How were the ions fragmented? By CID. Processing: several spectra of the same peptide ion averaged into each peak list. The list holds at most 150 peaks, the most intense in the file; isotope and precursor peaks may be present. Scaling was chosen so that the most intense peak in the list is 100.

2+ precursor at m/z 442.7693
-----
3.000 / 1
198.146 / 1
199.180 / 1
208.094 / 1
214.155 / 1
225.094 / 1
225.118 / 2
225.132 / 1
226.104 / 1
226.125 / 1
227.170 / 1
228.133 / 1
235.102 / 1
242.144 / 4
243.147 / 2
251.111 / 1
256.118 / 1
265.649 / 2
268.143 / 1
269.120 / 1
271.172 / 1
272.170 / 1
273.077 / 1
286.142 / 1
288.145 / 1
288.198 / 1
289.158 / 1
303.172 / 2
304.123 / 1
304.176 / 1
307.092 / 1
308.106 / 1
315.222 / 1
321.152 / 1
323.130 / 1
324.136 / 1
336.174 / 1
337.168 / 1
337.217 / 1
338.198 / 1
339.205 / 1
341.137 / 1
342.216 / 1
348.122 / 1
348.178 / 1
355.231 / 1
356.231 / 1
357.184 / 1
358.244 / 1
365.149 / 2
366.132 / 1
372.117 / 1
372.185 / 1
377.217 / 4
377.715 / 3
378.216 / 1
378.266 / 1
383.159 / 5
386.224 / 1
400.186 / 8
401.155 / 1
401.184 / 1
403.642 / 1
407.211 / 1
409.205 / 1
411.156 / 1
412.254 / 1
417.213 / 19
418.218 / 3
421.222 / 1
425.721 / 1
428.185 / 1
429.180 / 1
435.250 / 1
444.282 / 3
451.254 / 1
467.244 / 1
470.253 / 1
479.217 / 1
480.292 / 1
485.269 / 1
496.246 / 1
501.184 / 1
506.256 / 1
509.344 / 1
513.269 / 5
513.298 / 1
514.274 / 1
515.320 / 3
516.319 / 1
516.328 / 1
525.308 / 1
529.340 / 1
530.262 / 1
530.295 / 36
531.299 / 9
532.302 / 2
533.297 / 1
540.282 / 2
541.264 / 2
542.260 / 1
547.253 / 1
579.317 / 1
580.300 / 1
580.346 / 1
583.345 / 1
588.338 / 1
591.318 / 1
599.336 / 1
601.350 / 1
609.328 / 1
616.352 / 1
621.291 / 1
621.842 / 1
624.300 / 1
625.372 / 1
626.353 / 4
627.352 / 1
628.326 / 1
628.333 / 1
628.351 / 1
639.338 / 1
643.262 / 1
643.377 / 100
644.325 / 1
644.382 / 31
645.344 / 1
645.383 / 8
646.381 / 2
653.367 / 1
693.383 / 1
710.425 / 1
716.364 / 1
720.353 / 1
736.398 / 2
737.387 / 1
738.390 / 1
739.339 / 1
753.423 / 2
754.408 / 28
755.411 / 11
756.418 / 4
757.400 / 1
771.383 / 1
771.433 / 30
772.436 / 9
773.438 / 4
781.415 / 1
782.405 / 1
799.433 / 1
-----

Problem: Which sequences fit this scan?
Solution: {"LQLINQR": "99%"}

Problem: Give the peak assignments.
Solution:
m/z 199.180: internal-LI-CO
m/z 225.118: b2-NH3
m/z 226.125: b2-NH3 M+1
m/z 227.170: internal-LI
m/z 228.133: internal-IN
m/z 242.144: b2
m/z 243.147: b2 M+1
m/z 265.649: y4(2+)
m/z 286.142: y2-NH3
m/z 303.172: y2
m/z 304.176: y2 M+1
m/z 337.217: b3-H2O
m/z 338.198: b3-NH3
m/z 355.231: b3
m/z 386.224: y6(2+)
m/z 400.186: y3-NH3
m/z 401.184: y3-NH3 M+1
m/z 417.213: y3
m/z 418.218: y3 M+1
m/z 513.269: y4-NH3
m/z 514.274: y4-NH3 M+1
m/z 530.295: y4
m/z 531.299: y4 M+1
m/z 532.302: y4 M+2
m/z 533.297: y4 M+3
m/z 626.353: y5-NH3
m/z 627.352: y5-NH3 M+1
m/z 628.351: y5-NH3 M+2
m/z 643.377: y5
m/z 644.382: y5 M+1
m/z 645.383: y5 M+2
m/z 646.381: y5 M+3
m/z 693.383: b6-NH3
m/z 754.408: y6-NH3
m/z 755.411: y6-NH3 M+1
m/z 756.418: y6-NH3 M+2
m/z 771.433: y6
m/z 772.436: y6 M+1
m/z 773.438: y6 M+2

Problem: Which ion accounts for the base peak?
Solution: The signal at m/z 643.377 is annotated y5: the last 5 residues (LINQR), charge 1+.

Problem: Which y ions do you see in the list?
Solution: y2, y3, y4, y5 and y6.

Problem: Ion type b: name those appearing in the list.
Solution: b2 and b3.